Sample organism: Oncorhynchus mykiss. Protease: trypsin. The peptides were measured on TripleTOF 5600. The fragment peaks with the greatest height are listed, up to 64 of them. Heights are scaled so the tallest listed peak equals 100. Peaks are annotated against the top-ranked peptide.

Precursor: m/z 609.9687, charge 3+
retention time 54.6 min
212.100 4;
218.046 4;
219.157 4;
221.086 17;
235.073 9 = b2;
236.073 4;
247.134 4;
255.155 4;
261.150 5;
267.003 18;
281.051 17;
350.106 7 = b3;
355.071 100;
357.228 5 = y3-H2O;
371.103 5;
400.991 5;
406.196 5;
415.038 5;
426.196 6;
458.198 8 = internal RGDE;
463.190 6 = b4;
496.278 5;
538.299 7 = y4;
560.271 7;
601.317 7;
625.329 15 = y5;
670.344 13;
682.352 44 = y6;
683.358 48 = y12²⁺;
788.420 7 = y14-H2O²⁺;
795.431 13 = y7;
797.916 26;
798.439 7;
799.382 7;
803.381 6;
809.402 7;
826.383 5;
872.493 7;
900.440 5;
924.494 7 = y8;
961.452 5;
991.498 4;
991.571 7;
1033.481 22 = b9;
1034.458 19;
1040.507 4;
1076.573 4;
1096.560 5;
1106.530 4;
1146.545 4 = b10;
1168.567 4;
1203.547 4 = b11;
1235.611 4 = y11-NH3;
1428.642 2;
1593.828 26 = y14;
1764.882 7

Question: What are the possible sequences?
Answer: SM[Oxidation]DLIRGDEIGSYISR
Est. probability: 0.99